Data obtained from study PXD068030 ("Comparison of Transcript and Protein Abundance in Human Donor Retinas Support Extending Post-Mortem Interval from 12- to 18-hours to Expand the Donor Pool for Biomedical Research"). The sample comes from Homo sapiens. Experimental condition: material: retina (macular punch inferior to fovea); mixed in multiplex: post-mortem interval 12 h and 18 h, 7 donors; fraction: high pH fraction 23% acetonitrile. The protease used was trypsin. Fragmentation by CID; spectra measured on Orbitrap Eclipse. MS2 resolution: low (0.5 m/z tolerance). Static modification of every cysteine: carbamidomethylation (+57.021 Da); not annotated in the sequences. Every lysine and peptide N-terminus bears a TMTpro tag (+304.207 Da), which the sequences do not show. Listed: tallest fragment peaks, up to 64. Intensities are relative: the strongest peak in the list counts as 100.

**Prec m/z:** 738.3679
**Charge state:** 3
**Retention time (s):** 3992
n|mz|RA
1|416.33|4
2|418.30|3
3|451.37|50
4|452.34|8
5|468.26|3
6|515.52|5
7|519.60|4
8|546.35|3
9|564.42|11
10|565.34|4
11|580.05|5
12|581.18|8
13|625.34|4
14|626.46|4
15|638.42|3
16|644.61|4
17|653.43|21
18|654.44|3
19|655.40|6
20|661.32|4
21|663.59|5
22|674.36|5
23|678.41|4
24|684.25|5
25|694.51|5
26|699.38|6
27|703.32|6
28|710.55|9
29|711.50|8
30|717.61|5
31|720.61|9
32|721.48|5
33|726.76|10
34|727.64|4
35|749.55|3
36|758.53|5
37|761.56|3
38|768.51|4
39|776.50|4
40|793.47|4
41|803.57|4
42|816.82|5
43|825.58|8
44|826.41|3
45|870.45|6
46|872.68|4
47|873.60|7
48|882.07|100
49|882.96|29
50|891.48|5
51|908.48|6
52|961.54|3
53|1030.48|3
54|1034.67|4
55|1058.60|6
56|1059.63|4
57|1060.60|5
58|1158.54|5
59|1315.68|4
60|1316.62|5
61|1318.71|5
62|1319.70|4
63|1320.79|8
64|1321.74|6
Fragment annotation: 451.37 = y1 +K | 564.42 = y2 +L | 678.41 = y3 +N | 793.47 = y4 +D | 908.48 = y5 +D | 468.26 = b1 +Y | 870.45 = b4 +LCE | 1030.48 = b5 +C | 1158.54 = b6 +Q | 653.43 = b7^2 +F | 710.55 = b8^2 +D | 825.58 = b10^2 +DN | 882.07 = b11^2 +L | 546.35 = y2-H2O | 776.50 = y4-NH3 | 891.48 = y5-NH3 | 452.34 = y1 13C | 565.34 = y2 13C
Sequence: YLCECQFDDNLK (99%)
Elemental formula: C84[13C]14H151N19[15N]4O30S2 | Calculated monoisotopic mass: 2212.0790 Da | Intensity explained: 51% | Protein match: Remodeling and spacing factor 1 (RSF1, Q96T23)